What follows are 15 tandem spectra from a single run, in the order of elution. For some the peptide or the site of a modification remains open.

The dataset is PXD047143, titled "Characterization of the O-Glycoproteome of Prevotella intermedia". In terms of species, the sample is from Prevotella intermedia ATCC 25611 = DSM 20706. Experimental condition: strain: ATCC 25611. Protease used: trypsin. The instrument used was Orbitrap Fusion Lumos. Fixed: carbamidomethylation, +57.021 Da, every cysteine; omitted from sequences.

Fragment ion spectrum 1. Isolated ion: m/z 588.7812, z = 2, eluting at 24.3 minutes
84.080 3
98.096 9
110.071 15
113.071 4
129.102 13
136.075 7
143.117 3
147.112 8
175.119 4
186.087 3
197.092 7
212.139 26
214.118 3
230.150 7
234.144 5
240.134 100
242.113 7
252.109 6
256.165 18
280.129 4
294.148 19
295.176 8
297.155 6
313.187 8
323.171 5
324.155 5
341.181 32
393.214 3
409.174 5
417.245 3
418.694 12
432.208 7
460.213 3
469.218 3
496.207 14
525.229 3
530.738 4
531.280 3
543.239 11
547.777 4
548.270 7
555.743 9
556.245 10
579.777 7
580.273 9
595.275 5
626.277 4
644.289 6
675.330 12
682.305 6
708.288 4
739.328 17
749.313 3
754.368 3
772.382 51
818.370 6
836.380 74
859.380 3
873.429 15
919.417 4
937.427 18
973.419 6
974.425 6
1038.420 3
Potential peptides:
1. [Delta:H(2)C(2)]-VNTPGSVSDM[Oxidation]K [more likely than not]
What each peak is:
- b2, 240.134
- y8, 836.380
- y8-CH4SO, 772.382
- b3, 341.181
- a2, 212.139
- y2, 294.148
- y9, 937.427
- y7, 739.328
- y9-CH4SO, 873.429
- y4, 496.207
- y1-H2O, 129.102
- y8 2+, 418.694
- y7-CH4SO, 675.330
- int(PGSVSD), 543.239
- prec-NH3 2+, 580.273
- a1, 98.096
- a3, 313.187
- y1, 147.112
- prec-H2O 2+, 579.777
- y2-CH4SO, 230.150
- int(PGS), 242.113
- y4-CH4SO, 432.208
- y6, 682.305
- y8-H2O, 818.370
- b3-H2O, 323.171
- b3-NH3, 324.155
- y3, 409.174
- y5, 595.275
- y9-H2O, 919.417
- imm. K-NH3, 84.080
- y5-CH4SO, 531.280
- y9 2+, 469.218
- y9-H2O 2+, 460.213

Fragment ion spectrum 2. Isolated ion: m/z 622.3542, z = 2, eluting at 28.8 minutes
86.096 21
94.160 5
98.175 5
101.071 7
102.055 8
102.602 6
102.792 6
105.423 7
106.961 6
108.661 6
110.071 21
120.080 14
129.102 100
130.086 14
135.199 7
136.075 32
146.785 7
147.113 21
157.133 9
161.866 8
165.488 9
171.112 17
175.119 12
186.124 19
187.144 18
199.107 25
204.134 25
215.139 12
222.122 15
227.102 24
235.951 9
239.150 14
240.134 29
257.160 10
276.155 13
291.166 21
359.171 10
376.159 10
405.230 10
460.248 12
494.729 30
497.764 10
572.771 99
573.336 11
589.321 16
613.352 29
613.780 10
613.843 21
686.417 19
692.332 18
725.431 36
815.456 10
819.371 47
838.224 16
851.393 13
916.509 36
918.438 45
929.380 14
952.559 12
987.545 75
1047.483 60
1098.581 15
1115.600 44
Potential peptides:
1. KQATELLAE[Methyl]AR [highly likely]
Mass error: +0.5 ppm | Explained intensity: 28% | From protein: Protein translocase subunit SecA (secA, A0A0T7APW0) | Residues: 344-354 | Species: Prevotella intermedia
What each peak is:
- y9, 987.545
- y10, 1115.600
- y8, 916.509
- prec-H2O 2+, 613.352
- b2-NH3, 240.134
- imm. L/I, 86.096
- prec-NH3 2+, 613.843
- y6, 686.417
- y10-NH3, 1098.581
- b2-H2O, 239.150
- y1, 175.119
- y4, 460.248
- y5, 573.336
- y7, 815.456
- b2, 257.160
- imm. E, 102.055
- imm. Q, 101.071

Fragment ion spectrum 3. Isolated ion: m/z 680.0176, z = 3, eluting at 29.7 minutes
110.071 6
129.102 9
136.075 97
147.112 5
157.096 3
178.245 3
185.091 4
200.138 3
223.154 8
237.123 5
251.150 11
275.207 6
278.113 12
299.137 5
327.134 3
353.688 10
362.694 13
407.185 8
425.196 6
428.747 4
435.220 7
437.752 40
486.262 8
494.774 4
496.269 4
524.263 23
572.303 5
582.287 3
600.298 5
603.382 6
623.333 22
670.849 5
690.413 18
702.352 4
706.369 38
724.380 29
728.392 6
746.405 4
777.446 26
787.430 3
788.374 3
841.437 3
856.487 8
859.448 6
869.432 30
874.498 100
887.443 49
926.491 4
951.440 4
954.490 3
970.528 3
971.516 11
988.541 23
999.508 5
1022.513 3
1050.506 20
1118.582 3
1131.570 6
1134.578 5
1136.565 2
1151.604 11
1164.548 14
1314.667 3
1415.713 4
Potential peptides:
1. [Carbamyl]-HIMVVTYYNPSSGTGIKK [less likely]
What each peak is:
- y9, 874.498
- imm. Y, 136.075
- b7, 887.443
- y9 2+, 437.752
- b6-H2O, 706.369
- b7-H2O, 869.432
- b6, 724.380
- y8, 777.446
- b4, 524.263
- y10, 988.541
- b5, 623.333
- b8, 1050.506
- y7, 690.413
- b9, 1164.548
- b6 2+, 362.694
- int(YN), 278.113
- y10-NH3, 971.516
- y11, 1151.604
- b6-H2O 2+, 353.688
- y1-H2O, 129.102
- b3-H2O, 407.185
- y9-H2O, 856.487
- y10-NH3 2+, 486.262
- b7-H2O 2+, 435.220
- y6, 603.382
- imm. H, 110.071
- y2, 275.207
- a7, 859.448
- b3, 425.196
- int(YY-CO), 299.137
- y11-NH3, 1134.578
- y1, 147.112
- int(PS), 185.091
- y9-H2O 2+, 428.747
- y10 2+, 494.774
- a4, 496.269
- y13, 1415.713
- a8, 1022.513
- y12, 1314.667
- int(YY), 327.134
- int(PS-CO), 157.096
- y10-H2O, 970.528

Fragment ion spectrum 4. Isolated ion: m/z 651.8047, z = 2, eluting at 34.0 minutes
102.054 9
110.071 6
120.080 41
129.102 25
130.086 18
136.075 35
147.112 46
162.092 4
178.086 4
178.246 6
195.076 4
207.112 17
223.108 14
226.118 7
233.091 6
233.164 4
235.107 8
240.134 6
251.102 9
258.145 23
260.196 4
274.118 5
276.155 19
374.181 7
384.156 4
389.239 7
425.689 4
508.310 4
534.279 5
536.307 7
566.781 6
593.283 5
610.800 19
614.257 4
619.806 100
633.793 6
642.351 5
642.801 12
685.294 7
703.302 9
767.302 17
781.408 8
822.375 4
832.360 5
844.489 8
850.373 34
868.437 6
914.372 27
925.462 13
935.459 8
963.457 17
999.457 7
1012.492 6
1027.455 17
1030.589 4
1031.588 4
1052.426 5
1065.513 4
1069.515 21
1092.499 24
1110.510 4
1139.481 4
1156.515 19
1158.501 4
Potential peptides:
1. [Acetyl]-ERM[Oxidation]YEFLEK [less likely]
What each peak is:
- prec-CH4SO 2+, 619.806
- y1, 147.112
- imm. F, 120.080
- imm. Y, 136.075
- b6-CH4SO, 850.373
- b6, 914.372
- y1-H2O, 129.102
- b8-CH4SO, 1092.499
- y2-H2O, 258.145
- y2, 276.155
- y1-NH3, 130.086
- b7, 1027.455
- b7-CH4SO, 963.457
- b5, 767.302
- prec-H2O 2+, 642.801
- b5-CH4SO, 703.302
- imm. E, 102.054
- y3, 389.239
- y4, 536.307
- a7, 999.457
- b5 2+, 384.156
- b8-NH3, 1139.481

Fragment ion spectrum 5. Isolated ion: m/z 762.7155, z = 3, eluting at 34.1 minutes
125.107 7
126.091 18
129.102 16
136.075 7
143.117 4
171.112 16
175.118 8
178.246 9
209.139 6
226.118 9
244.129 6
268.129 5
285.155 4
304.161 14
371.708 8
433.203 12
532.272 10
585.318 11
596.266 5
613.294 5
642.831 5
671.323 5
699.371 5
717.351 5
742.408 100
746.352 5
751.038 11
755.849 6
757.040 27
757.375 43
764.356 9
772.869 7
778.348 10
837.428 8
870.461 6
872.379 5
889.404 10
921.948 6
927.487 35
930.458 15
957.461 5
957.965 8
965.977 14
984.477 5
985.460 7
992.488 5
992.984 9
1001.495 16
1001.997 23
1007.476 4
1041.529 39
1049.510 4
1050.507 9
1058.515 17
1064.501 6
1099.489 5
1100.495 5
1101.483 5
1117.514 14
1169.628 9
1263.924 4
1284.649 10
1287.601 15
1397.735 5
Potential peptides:
1. [Acetyl]-KNAAGEFELDKNGQPIVEER [highly likely]
Mass error: -1.8 ppm | Explained intensity: 80%
What each peak is:
- y6, 742.408
- prec-NH3 3+ iso1, 757.375
- y9, 1041.529
- y8, 927.487
- prec-NH3 3+, 757.040
- y18 2+ iso1, 1001.997
- y19 2+, 1058.515
- y18 2+, 1001.495
- b1, 171.112
- y16 2+, 930.458
- y17 2+, 965.977
- b10, 1117.514
- y2, 304.161
- y3, 433.203
- y10 2+, 585.318
- y11, 1284.649
- y4, 532.272
- b8, 889.404
- b14-NH3 2+, 764.356
- int(QP), 226.118
- y10, 1169.628
- y18-NH3 2+, 992.984
- y14 2+, 837.428
- y17-NH3 2+ iso1, 957.965
- y6 2+, 371.708
- y1, 175.118
- b9-NH3, 985.460
- b14 2+, 772.869
- y7, 870.461
- int(DK), 244.129
- y16-NH3 2+, 921.948
- y12 2+, 699.371
- y12, 1397.735
- b10-NH3, 1100.495
- b2-NH3, 268.129
- b6, 613.294
- b6-NH3, 596.266
- y17-NH3 2+, 957.461
- y11 2+, 642.831
- y18-H2O 2+, 992.488
- b9-H2O, 984.477
- b8-NH3, 872.379
- b12-H2O 2+, 671.323
- y19-H2O 2+, 1049.510
- a1, 143.117
- b2, 285.155

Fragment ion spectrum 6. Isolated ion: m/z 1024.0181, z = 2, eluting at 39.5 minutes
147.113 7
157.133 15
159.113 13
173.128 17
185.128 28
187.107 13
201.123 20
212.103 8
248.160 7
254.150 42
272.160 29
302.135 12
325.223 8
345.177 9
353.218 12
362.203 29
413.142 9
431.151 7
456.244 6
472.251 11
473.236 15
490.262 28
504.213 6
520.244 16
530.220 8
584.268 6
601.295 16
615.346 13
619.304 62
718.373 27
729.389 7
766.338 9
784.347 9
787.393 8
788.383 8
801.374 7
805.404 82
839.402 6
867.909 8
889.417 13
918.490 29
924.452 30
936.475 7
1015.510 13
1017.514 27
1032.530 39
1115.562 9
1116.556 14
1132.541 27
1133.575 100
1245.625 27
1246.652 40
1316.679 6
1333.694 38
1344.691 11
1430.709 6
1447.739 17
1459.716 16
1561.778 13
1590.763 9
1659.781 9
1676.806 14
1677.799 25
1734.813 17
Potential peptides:
1. ALSVDNNSITNLSVEQNTK [more likely than not]
What each peak is:
- y10, 1133.575
- y7, 805.404
- y5, 619.304
- b3-H2O, 254.150
- y11, 1246.652
- y9, 1032.530
- y12, 1333.694
- y3, 362.203
- b3, 272.160
- y8, 918.490
- b2, 185.128
- y4, 490.262
- y6, 718.373
- y15 iso1, 1677.799
- int(LS), 201.123
- y13, 1447.739
- int(LS-CO), 173.128
- y5-H2O, 601.295
- a2, 157.133
- y4-NH3, 473.236
- y15, 1676.806
- y10-NH3, 1116.556
- y14, 1561.778
- int(SV-CO), 159.113
- int(SV), 187.107
- b10, 1015.510
- int(SVD), 302.135
- b4-H2O, 353.218
- y4-H2O, 472.251
- y10-H2O, 1115.562
- b8-NH3, 784.347
- y3-NH3, 345.177
- y15-NH3, 1659.781
- y7-H2O, 787.393
- y7-NH3, 788.383
- y2, 248.160
- int(DNNS), 431.151
- y1, 147.113
- b8, 801.374
- y12-NH3, 1316.679
- y13-NH3, 1430.709

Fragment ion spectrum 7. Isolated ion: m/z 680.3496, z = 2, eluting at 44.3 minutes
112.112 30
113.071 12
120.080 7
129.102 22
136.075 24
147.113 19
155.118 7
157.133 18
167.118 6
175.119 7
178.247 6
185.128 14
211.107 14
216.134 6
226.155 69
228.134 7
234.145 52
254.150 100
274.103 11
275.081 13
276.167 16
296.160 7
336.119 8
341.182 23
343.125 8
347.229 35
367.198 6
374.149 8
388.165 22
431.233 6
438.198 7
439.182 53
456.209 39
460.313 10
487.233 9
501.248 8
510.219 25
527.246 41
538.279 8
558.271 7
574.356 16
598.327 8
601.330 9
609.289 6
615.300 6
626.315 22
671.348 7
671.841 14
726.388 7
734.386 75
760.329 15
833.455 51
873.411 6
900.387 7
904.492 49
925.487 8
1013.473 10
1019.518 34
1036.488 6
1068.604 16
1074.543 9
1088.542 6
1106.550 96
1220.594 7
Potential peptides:
1. [Delta:H(2)C(2)]-LNSDAVCNIISK [highly likely]
Mass error: -1.3 ppm | Explained intensity: 79%
What each peak is:
- b2, 254.150
- y10, 1106.550
- y6, 734.386
- a2, 226.155
- b4-NH3, 439.182
- y2, 234.145
- y7, 833.455
- y8, 904.492
- b5, 527.246
- b4, 456.209
- y3, 347.229
- y9, 1019.518
- a1, 112.112
- b5-NH3, 510.219
- b3, 341.182
- b6, 626.315
- int(CNI), 388.165
- y1-H2O, 129.102
- y1, 147.113
- y5, 574.356
- prec-NH3 2+, 671.841
- int(CN), 275.081
- int(SDA), 274.103
- b9, 1013.473
- y4, 460.313
- int(VCNI), 487.233
- int(CNII), 501.248
- int(VCN), 374.149
- int(NI), 228.134
- b8, 900.387
- y11, 1220.594
- prec-H2O 2+, 671.348
- b4-H2O, 438.198
- y2-H2O, 216.134
- b6-NH3, 609.289
- y10-H2O, 1088.542

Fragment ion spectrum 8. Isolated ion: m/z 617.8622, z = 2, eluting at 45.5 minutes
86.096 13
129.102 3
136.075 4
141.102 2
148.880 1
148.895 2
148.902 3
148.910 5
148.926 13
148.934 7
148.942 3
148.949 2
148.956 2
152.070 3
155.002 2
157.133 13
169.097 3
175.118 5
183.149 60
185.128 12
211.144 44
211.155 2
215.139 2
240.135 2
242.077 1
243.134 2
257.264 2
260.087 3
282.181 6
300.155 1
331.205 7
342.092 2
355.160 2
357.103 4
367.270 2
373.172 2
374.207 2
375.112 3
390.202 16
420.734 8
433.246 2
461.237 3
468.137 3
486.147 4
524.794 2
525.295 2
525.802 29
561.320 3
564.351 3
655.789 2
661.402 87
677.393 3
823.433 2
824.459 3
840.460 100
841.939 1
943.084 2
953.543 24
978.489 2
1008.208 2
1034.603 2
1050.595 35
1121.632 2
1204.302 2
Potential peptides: no confident match

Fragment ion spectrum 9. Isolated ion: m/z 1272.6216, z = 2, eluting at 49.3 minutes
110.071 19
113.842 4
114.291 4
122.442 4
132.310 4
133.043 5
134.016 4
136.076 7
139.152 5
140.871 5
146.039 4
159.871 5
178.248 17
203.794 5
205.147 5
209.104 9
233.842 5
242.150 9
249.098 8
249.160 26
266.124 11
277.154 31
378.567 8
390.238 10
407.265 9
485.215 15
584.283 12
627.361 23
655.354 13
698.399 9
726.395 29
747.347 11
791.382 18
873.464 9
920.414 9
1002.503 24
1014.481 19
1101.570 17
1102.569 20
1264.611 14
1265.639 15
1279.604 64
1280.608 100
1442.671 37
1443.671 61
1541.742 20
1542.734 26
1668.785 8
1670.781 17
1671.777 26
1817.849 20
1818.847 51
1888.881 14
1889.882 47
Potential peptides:
1. YLLQHAFEVYPYVESQWAGSR selected as M+1 [almost certain]
Explained intensity: 78%
What each peak is:
- y11 iso1, 1280.608
- y11, 1279.604
- y12 iso1, 1443.671
- y15 iso1, 1818.847
- y16 iso1, 1889.882
- y12, 1442.671
- b2, 277.154
- b6, 726.395
- y13 iso1, 1542.734
- y14 iso1, 1671.777
- a2, 249.160
- b8, 1002.503
- a5, 627.361
- b9 iso1, 1102.569
- y15, 1817.849
- y13, 1541.742
- imm. H, 110.071
- y7, 791.382
- y14, 1670.781
- b9, 1101.570
- int(HAFE), 485.215
- y16, 1888.881
- b5, 655.354
- b3, 390.238
- a6, 698.399
- b7, 873.464
- y8, 920.414
- imm. Y, 136.076

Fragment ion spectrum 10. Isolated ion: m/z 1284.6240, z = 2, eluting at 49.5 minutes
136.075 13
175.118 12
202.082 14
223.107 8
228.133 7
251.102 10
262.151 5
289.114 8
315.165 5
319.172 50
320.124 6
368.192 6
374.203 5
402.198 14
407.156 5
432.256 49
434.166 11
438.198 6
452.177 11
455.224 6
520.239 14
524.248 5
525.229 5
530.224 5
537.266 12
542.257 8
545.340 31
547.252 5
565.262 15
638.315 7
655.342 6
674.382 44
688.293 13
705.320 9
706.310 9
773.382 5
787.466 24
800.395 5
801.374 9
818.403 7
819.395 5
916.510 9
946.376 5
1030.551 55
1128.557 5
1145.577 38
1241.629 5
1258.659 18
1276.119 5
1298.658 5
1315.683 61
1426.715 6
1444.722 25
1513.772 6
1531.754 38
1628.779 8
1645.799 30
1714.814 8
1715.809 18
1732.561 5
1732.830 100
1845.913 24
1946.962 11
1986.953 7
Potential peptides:
1. YSSNLGTISNSEGLDNEVE[Methyl]ILGSR [less likely]
2. YSSNLGTISNSEGLDNE[Methyl]VEILGSR [less likely]
What each peak is under the best match:
- y16, 1732.830
- y12, 1315.683
- y9, 1030.551
- y3, 319.172
- y4, 432.256
- y14, 1531.754
- y10, 1145.577
- y5, 545.340
- y15, 1645.799
- y13, 1444.722
- y7, 787.466
- y17, 1845.913
- y11, 1258.659
- y16-NH3, 1715.809
- b5, 565.262
- int(SSNL), 402.198
- int(SN), 202.082
- imm. Y, 136.075
- y1, 175.118
- a5, 537.266
- y18, 1946.962
- b4, 452.177
- b4-H2O, 434.166
- b2, 251.102
- b7-H2O, 705.320
- y8, 916.510
- b7-NH3, 706.310
- y15-NH3, 1628.779
- a2, 223.107
- int(SSN), 289.114
- y16-H2O, 1714.814
- y19-NH3, 1986.953
- int(NL), 228.133
- b8-H2O, 818.403
- y13-H2O, 1426.715
- b3-H2O, 320.124
- y11-NH3, 1241.629
- int(SNL), 315.165
- y2, 262.151
- prec-NH3 2+, 1276.119
- y12-NH3, 1298.658
- y10-NH3, 1128.557
- b5-H2O, 547.252

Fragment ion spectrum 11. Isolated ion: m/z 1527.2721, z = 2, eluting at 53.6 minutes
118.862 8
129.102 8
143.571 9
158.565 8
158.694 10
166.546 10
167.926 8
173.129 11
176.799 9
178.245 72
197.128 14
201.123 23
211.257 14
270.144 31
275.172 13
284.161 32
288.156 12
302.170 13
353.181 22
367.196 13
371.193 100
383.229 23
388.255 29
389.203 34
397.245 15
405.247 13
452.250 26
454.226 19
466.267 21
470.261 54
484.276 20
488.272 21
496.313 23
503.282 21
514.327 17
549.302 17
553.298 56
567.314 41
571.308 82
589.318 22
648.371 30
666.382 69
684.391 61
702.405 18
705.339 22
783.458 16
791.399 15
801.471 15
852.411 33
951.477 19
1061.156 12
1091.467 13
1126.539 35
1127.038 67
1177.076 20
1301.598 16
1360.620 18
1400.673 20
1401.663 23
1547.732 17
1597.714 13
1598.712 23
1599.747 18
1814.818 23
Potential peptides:
1. STVTVTIVPVLEAGSHTCTFVFSDDLGAK selected as M+2 [highly likely]
Explained intensity: 45%
What each peak is:
- b4-H2O, 371.193
- b6-H2O, 571.308
- b7-H2O, 684.391
- b5-H2O, 470.261
- int(PVLEAG), 567.314
- b4, 389.203
- y8, 852.411
- int(TVT-H2O), 284.161
- b3-H2O, 270.144
- y4, 388.255
- y2-NH3, 201.123
- b6, 589.318
- y7, 705.339
- y5, 503.282
- b5, 488.272
- y9, 951.477
- b7, 702.405
- b8-H2O, 783.458
- b8, 801.471
- y3, 275.172
- int(TVT), 302.170
- b3, 288.156
- y1-H2O, 129.102

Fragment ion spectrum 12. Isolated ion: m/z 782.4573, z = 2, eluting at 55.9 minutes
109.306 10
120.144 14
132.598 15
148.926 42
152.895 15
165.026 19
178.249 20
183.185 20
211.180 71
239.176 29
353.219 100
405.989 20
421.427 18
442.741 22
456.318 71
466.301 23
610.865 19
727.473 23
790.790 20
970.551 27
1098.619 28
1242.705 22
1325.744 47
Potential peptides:
1. [Delta:H(2)C(2)]-IVNIQNESLAPVIK [less likely]
What each peak is:
- b3, 353.219
- y4, 456.318
- a2, 211.180
- y12, 1325.744
- b2, 239.176
- y10, 1098.619
- y9, 970.551
- y7, 727.473
- b4, 466.301

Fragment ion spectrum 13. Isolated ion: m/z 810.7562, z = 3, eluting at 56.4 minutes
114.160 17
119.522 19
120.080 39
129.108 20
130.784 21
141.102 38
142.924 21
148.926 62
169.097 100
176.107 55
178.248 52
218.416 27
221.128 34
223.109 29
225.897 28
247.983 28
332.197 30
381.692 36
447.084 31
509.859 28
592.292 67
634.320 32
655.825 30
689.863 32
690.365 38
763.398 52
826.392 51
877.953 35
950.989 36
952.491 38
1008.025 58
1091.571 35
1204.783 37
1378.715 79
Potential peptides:
1. FTPALFIDFPLVDKYAN[Deamidated]GATTK [more likely than not]
What each peak is:
- y13, 1378.715
- y6, 592.292
- y14 2+, 763.398
- y8, 826.392
- imm. F, 120.080
- y13 2+ iso1, 690.365
- y17 2+, 950.989
- y20 2+, 1091.571
- a2, 221.128
- y13 2+, 689.863
- int(ALF), 332.197

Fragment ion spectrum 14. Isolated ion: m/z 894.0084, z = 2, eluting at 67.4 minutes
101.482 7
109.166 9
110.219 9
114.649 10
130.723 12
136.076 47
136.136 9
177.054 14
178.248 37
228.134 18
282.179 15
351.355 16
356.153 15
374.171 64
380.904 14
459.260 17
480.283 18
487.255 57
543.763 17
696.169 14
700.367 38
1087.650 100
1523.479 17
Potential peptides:
1. LD[Dehydrated]YINVPILANVYVAK [about even]
What each peak is:
- y10, 1087.650
- b3, 374.171
- b4, 487.255
- imm. Y, 136.076
- b6, 700.367
- y4, 480.283
- int(IN), 228.134
- a4, 459.260

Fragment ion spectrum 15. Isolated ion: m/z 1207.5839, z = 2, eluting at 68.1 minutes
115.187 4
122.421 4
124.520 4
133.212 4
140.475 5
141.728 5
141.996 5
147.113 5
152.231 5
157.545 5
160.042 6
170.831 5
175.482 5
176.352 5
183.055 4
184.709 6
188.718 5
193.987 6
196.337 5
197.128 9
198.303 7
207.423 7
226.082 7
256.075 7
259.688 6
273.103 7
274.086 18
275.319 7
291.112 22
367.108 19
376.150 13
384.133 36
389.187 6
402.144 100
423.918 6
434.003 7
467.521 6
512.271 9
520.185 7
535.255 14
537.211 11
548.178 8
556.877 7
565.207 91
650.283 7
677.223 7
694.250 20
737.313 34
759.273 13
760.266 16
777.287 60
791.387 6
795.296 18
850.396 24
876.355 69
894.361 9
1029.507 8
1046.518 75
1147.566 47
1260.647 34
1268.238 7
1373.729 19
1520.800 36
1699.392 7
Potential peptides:
1. [Formyl]-MNQYETVFILTPVLSDEQMK [highly likely]
Mass error: -0.5 ppm | Explained intensity: 75% | From protein: Small ribosomal subunit protein bS6 (rpsF, A0A0H5BL28) | Residues: 1-20 | Species: Prevotella intermedia
What each peak is:
- b3, 402.144
- b4, 565.207
- y9, 1046.518
- b7-H2O, 876.355
- b6-H2O, 777.287
- y10, 1147.566
- b3-H2O, 384.133
- y13, 1520.800
- y11, 1260.647
- y6, 737.313
- y7, 850.396
- b5, 694.250
- y12, 1373.729
- b2, 274.086
- b6, 795.296
- y4, 535.255
- a4, 537.211
- b7, 894.361
- int(PV), 197.128
- int(PVLSD), 512.271
- b4-NH3, 548.178
- b2-H2O, 256.075
- y5, 650.283
- b5-NH3, 677.223
- y3-NH3, 389.187
- b1, 160.042
- y1, 147.113